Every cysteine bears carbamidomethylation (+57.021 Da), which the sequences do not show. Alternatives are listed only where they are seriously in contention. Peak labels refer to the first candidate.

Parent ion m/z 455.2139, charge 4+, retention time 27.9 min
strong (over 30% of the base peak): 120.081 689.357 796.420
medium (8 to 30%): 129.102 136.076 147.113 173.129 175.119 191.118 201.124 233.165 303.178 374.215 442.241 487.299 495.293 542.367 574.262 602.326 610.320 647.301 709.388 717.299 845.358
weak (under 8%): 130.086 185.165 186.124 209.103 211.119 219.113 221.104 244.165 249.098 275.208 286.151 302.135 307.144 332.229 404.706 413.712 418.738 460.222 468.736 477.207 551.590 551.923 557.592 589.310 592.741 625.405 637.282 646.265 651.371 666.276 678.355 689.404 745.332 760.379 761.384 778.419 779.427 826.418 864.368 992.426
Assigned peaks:
ion	m/z
y1 +R	175.119
y2 +Q	303.178
y3 +A	374.215
y4 +I	487.299
y5 +D	602.326
y6 +S	689.357
y7 +H	826.418
y7^2+	413.712
y14^3+	557.592
b2 +FA	219.113
b5 +RVD	589.310
b7 +CD	864.368
b8 +Q	992.426
b11^2+ +HSD	666.276
y2-NH3	286.151
y7-H2O^2+	404.706
y8-H2O^2+	468.736
a2	191.118
int(ARVD)	442.241
immonium F	120.081
Best match: FARVDCDQHSDIAQR, secure
Mods: only the fixed ones; Calculated mass: 1816.8275 Da; Error: -0.5 ppm; Matched intensity: 42%; Observed mass: 1816.826 Da

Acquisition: Origin (species): Homo sapiens. Fragmentation technique: HCD.